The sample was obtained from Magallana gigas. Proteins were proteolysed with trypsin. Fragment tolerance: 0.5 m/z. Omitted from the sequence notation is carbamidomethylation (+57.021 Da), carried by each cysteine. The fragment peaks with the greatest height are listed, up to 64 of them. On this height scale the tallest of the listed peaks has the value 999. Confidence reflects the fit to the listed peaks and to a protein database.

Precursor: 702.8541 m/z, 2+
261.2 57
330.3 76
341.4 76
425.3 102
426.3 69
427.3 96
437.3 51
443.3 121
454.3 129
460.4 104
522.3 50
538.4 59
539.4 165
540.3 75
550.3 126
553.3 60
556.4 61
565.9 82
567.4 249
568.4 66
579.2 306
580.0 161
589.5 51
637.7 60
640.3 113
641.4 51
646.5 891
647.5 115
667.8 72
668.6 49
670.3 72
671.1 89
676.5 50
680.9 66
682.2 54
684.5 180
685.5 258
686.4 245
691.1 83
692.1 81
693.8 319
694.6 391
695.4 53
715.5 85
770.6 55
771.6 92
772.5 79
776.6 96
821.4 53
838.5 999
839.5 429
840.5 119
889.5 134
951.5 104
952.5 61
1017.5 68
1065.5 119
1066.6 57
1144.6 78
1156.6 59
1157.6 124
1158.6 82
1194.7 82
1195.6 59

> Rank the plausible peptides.
- LPENLPTSYENK (high)

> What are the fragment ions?
261.2 y2 | 553.3 y4 | 640.3 y5 | 838.5 y7 | 951.5 y8 | 1065.5 y9 | 1194.7 y10 | 646.5 y11++ | 454.3 b4 | 567.4 b5 | 1144.6 b10 | 821.4 y7-NH3 | 437.3 b4-NH3 | 550.3 b5-NH3 | 539.4 a5 | 693.8 parent-H2O++ | 568.4 b5 iso1 | 641.4 y5 iso1 | 839.5 y7 iso1 | 952.5 y8 iso1 | 1066.6 y9 iso1 | 1195.6 y10 iso1

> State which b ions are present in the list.
b4, b5 and b10.

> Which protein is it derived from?
Arrestin C-terminal-like domain-containing protein (A0A8W8HSA2), residues 107 to 118; the same sequence is also encoded elsewhere (other genes: 2).

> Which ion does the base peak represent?
Peak m/z 838.5 -> y7: the last 7 residues (PTSYENK), charge 1+.

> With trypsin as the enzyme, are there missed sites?
Zero missed sites.